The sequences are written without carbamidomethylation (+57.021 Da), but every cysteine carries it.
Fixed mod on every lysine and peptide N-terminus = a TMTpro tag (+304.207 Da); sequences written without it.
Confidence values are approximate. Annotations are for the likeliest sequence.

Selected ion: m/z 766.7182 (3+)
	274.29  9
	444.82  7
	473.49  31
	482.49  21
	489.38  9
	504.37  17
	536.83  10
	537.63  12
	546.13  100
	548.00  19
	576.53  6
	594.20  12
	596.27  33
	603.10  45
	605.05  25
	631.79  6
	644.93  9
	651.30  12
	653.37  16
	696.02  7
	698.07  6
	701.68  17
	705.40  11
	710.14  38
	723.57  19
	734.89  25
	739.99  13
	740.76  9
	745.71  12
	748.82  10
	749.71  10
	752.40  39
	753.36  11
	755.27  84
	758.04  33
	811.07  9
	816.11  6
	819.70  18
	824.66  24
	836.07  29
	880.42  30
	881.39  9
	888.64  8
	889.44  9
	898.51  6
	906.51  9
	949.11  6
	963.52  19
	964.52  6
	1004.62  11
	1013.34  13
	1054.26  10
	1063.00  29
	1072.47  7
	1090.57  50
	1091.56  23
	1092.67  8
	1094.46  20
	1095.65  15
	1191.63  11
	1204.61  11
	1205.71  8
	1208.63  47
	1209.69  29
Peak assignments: 274.29 -> y_2; 504.37 -> y_4; 651.30 -> y_5; 752.40 -> y_6; 880.42 -> y_7; 1090.57 -> y_9; 546.13 -> y_9++; 1204.61 -> y_10; 603.10 -> y_10++; 489.38 -> b_2; 576.53 -> b_3; 705.40 -> b_4; 906.51 -> b_6; 963.52 -> b_7; 1094.46 -> b_8; 1208.63 -> b_9; 605.05 -> b_9++; 653.37 -> b_10++; 710.14 -> b_11++; 824.66 -> b_13++; 1013.34 -> b_16++; 1063.00 -> b_17++; 1072.47 -> y_9-H2O; 536.83 -> y_9-H2O++; 888.64 -> b_6-H2O; 1191.63 -> b_9-NH3; 753.36 -> y_6 M+1; 881.39 -> y_7 M+1; 964.52 -> b_7 M+1; 1091.56 -> y_9 M+1; 1095.65 -> b_8 M+1; 1205.71 -> y_10 M+1; 1209.69 -> b_9 M+1
Best match: ALSENSGMNPIQTM(+15.99)TEVR
Assignment confidence: 99%
Molecular formula: C88[13C]7H161N25[15N]2O34S2
Monoisotopic mass: 2297.1316 Da
Precursor error: +0.5 ppm
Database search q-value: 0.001
Precursor neutral mass: 2297.133 Da
Peptide ends: one end was not made by the enzyme
Order not fixed by the main ion series: A1-L2, N5-S6, T15-E16

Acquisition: Organism of origin: Homo sapiens. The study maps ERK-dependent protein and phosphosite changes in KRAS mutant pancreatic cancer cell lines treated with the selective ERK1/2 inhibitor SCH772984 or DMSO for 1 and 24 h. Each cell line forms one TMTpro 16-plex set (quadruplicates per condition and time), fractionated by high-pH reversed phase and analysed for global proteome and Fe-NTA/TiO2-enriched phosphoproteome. Recorded for this sample: material: cultured cells; health: pancreatic ductal adenocarcinoma (KRAS mutant); extract: total peptides (global proteome); multiplexed conditions: SCH772984 1 uM vs vehicle (DMSO), 1 h and 24 h; fraction: 15. Enzyme: trypsin. These are CID spectra acquired on Orbitrap Fusion Lumos. Expect fragment mass errors of up to 0.5 m/z.